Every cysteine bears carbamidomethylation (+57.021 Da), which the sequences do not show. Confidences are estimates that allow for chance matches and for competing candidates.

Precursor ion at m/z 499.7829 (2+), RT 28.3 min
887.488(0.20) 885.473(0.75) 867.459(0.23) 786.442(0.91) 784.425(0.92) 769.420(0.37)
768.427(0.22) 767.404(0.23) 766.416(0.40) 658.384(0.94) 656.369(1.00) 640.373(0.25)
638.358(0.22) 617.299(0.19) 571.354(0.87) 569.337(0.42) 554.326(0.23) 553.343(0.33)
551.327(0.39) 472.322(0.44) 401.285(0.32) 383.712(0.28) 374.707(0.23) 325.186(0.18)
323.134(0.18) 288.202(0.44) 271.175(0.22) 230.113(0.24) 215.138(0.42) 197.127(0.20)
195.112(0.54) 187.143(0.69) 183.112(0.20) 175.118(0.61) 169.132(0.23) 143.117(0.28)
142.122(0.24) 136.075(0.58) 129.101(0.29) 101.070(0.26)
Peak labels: y1 (175.118); y2 (288.202); y3 (401.285); y4 (472.322); y5 (569.337); y6 (656.369); y7 (784.425); y8 (885.473); b2 (215.138); y2-NH3 (271.175); y6-H2O (638.358); y7-H2O (766.416); y7-NH3 (767.404); y7-H2O++ (383.712); y8-H2O (867.459); b2-H2O (197.127); b3-H2O (325.186); a2 (187.143); int TQ (230.113); imm. Q (101.070)
Proposed peptides:
* ITQSN(-nh3)AILR (75%)
Observed mass: 997.551 Da

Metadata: In terms of species, the sample is from Mus musculus. Experimental condition: material: neutrophils; treatment: fMLP; bait GST-Rac1-G15A; extract: GST-Rac1-G15A pull-down, high-pH reversed-phase fractions. The proteins were cleaved with trypsin. Instrument: Orbitrap Fusion Lumos, HCD.